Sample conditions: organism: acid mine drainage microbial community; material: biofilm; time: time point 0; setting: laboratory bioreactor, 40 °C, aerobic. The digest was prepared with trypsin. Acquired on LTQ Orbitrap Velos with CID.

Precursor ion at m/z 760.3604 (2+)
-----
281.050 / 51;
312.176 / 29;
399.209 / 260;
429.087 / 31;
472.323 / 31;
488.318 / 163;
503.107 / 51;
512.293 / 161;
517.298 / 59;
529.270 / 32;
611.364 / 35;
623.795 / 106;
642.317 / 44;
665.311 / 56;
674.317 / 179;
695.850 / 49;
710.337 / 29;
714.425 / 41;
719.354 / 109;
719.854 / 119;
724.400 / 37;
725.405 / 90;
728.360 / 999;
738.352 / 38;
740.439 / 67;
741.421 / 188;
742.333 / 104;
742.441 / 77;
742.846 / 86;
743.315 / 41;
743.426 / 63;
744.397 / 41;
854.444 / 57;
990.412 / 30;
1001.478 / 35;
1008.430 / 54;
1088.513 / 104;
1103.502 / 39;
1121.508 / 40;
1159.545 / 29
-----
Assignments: 312.176 (y2), 399.209 (y3), 512.293 (y4), 611.364 (y5), 725.405 (y6), 854.444 (y7), 1001.478 (y8), 1088.513 (y9), 1159.545 (y10), 623.795 (y11²⁺), 674.317 (y12²⁺), 1008.430 (b10), 1121.508 (b11), 642.317 (y12-CH4SO²⁺), 665.311 (y12-H2O²⁺), 990.412 (b10-H2O), 1103.502 (b11-H2O), 728.360 (precursor-CH4SO²⁺)
Rank 1: TATSASM(ox)ENVISHR
Certainty: firm, 99%
Formula: C60H102N20O24S
Monoisotopic mass: 1518.7097 Da
Precursor mass error: -2.2 ppm
Share of listed intensity explained: 61%
Bonds covered: 11 of 13
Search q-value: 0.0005
Order taken from the database: T1-A2, H13-R14